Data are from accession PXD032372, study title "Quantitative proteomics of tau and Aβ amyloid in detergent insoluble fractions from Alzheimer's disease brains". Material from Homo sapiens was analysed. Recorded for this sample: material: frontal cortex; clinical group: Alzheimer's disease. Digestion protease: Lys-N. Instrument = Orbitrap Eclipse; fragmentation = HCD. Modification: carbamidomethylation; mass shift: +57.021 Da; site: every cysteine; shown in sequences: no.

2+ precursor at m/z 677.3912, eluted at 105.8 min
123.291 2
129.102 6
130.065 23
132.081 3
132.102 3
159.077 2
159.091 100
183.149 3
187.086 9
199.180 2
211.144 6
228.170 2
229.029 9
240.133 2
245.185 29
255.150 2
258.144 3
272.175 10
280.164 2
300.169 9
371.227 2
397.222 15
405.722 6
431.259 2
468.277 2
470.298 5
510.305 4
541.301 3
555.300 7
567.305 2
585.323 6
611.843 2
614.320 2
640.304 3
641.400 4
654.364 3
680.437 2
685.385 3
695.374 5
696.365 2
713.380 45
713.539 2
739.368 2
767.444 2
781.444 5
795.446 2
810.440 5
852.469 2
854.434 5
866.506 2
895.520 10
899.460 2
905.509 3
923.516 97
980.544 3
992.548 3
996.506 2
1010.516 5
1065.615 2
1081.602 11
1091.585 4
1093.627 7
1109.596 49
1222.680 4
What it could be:
  KELVDGAPLWLL, probability 99%
Elemental formula: C65H104N14O17
Mass error: -1.9 ppm
Matched intensity: 78%
Bond coverage: 9 of 11
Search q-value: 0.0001
Observed mass: 1352.768 Da
Stretches of unproven order: K1-E2, G6-A7
Peak identities:
123.291 2 ?
129.102 6 ?
130.065 23 ?
132.081 3 ?
132.102 3 y1
159.077 2 ?
159.091 100 immonium W
183.149 3 int(PL-CO)
187.086 9 ?
199.180 2 ?
211.144 6 int(PL)
228.170 2 ?
229.029 9 ?
240.133 2 b2-H2O
245.185 29 y2
255.150 2 ?
258.144 3 b2
272.175 10 int(LW-CO)
280.164 2 ?
300.169 9 int(LW)
371.227 2 b3
397.222 15 int(PLW)
405.722 6 b8^2
431.259 2 y3
468.277 2 ?
470.298 5 b4
510.305 4 int(PLWL)
541.301 3 ?
555.300 7 b10^2
567.305 2 ?
585.323 6 b5
611.843 2 b11^2
614.320 2 ?
640.304 3 ?
641.400 4 y5
654.364 3 ?
680.437 2 ?
685.385 3 a7
695.374 5 b7-H2O
696.365 2 ?
713.380 45 b7
713.539 2 ?
739.368 2 ?
767.444 2 ?
781.444 5 ?
795.446 2 ?
810.440 5 b8
852.469 2 ?
854.434 5 ?
866.506 2 ?
895.520 10 a9
899.460 2 ?
905.509 3 b9-H2O
923.516 97 b9
980.544 3 ?
992.548 3 ?
996.506 2 ?
1010.516 5 ?
1065.615 2 ?
1081.602 11 a10
1091.585 4 b10-H2O
1093.627 7 ?
1109.596 49 b10
1222.680 4 b11